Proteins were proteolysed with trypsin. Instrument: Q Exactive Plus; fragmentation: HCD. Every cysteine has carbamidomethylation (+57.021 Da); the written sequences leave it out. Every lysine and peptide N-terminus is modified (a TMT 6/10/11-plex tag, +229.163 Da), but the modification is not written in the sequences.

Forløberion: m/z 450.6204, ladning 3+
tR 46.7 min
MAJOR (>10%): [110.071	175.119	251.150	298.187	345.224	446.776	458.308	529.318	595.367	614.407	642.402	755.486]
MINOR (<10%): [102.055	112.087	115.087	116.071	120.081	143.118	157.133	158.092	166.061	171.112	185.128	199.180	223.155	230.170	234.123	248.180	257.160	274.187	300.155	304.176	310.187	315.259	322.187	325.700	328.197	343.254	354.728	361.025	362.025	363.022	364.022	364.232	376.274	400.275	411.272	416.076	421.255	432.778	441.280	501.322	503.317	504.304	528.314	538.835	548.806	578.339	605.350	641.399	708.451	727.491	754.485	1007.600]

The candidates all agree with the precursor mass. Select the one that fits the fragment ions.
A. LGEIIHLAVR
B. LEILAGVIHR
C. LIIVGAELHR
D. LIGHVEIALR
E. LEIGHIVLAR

Candidate A.

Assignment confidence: confident, 99%
Ions assigned:
mz,ion
102.055,immonium E
110.071,immonium H
112.087,immonium R-NH3
143.118,internal AV-CO
157.133,internal LA-CO
158.092,y1-NH3
171.112,internal AV
175.119,y1
185.128,internal LA
223.155,internal IH-CO
230.170,tag ion
251.150,internal IH
257.160,y2-NH3
274.187,y2
298.187,y5²⁺
300.155,internal GEI
315.259,a1
322.187,internal HLA
328.197,y3-NH3
343.254,b1
345.224,y3
354.728,y6²⁺
364.232,internal IIH
400.275,b2
411.272,y7²⁺
421.255,internal HLAV
441.280,y4-NH3
446.776,b6²⁺
458.308,y4
501.322,a3
503.317,b7²⁺
504.304,y9²⁺
529.318,b3
538.835,b8²⁺
578.339,y5-NH3
595.367,y5
614.407,a4
642.402,b4
708.451,y6
727.491,a5
755.486,b5
1007.600,y9